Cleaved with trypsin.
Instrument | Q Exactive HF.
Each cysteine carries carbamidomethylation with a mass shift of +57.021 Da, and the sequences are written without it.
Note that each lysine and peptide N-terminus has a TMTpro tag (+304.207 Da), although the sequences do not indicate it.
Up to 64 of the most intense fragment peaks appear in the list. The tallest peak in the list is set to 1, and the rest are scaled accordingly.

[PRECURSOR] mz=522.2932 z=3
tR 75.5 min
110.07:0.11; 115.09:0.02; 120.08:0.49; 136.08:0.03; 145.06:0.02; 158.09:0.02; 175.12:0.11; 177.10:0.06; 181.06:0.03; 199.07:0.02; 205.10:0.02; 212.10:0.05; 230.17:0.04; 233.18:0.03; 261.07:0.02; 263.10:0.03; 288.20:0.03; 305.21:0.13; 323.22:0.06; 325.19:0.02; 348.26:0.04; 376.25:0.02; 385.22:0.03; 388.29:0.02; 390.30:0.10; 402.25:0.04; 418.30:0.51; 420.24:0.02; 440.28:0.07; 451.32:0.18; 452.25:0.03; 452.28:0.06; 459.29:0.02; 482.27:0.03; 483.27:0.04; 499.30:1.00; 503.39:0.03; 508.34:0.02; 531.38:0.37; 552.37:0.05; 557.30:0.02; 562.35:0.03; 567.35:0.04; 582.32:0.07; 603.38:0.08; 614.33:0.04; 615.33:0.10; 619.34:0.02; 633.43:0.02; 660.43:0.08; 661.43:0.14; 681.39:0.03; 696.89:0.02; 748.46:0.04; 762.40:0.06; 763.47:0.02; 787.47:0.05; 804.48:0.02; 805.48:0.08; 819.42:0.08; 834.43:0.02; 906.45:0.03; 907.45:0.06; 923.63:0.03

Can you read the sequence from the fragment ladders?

The precursor ion at m/z 522.2932 carries charge 3+, so its neutral mass is 1563.858 Da.

y-ion ladder, read starting at the C-terminus, from H2O plus a proton (19.018):
y1 175.12: +156.10 = R
y2 288.20: +113.08 = L/I
y3 402.25: +114.05 = N
y4 499.30: +97.05 = P
y5 614.33: +115.03 = D
Last y ion to MH+: 950.54 = a stretch that the mass alone does not identify

Reading from the N-terminal end, the b series starts at a proton (1.007):
b1 418.30: +417.29 = L/I with the terminal +304.21
b2 531.38: +113.08 = L/I
b3 660.43: +129.05 = E
b5 804.48: +144.05 = possibly G + S (order not shown)

The complement of y 614.33 lies 147.06 from b 804.48: F

Putting the steps together: LLE<144.05>FDPNLR. This is not a full sequence. L is written for L/I.

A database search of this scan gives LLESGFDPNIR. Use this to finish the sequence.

The gap of 144.05 is SG, calculated 144.053.
Total: 1563.858 Da calculated, 1563.858 Da from the precursor.

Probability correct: 0.99
Peak assignments:
ion	m/z
y1 +R	175.12
y2 +I	288.20
y3 +N	402.25
y4 +P	499.30
y5 +D	614.33
b1 +L	418.30
b2 +L	531.38
b3 +E	660.43
b5 +SG	804.48
y1-NH3	158.09
y3-NH3	385.22
y4-NH3	482.27
a1	390.30
a2	503.39
internal SG	145.06
internal GF-CO	177.10
internal GF	205.10
internal PN	212.10
internal FD	263.10
internal PNI	325.19
F immonium	120.08
intact tag	305.21